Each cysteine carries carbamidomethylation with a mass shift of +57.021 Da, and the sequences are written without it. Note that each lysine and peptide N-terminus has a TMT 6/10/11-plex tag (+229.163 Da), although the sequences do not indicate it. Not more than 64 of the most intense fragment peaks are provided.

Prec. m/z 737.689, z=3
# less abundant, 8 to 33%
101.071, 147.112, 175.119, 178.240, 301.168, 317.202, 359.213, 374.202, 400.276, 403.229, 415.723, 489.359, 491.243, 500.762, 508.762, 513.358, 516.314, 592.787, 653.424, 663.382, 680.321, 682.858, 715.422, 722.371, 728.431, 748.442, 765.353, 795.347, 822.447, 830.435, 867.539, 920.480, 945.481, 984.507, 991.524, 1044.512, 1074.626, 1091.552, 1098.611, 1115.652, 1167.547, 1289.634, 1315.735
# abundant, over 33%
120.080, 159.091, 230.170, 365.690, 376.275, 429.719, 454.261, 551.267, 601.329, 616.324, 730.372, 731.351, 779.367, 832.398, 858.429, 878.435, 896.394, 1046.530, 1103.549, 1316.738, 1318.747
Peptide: SHFEQWGTLTDCVVM[Oxidation]R
Confidence in the match: 70%
Runners-up: SHFEQWGTITDCVVM[Oxidation]R 25%
I/L variants: identical fragment masses.
Observed mass: 2210.045 Da
Peak identities (top candidate): 175.12 -> y1, 680.32 -> y5, 795.35 -> y6, 896.39 -> y7, 1167.55 -> y10, 317.20 -> b1, 454.26 -> b2, 601.33 -> b3, 301.17 -> b3^2+, 730.37 -> b4, 365.69 -> b4^2+, 858.43 -> b5, 429.72 -> b5^2+, 1044.51 -> b6, 551.27 -> b7^2+, 616.32 -> y5-CH4SO, 731.35 -> y6-CH4SO, 832.40 -> y7-CH4SO, 945.48 -> y8-CH4SO, 1046.53 -> y9-CH4SO, 1103.55 -> y10-CH4SO, 1289.63 -> y11-CH4SO, 592.79 -> b8-H2O^2+, 830.44 -> a5, 101.07 -> immonium Q, 120.08 -> immonium F, 159.09 -> immonium W, 230.17 -> intact tag

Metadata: The sample under study is from Felis catus. Cleaved with trypsin. For these measurements the instrument was Orbitrap Fusion Lumos.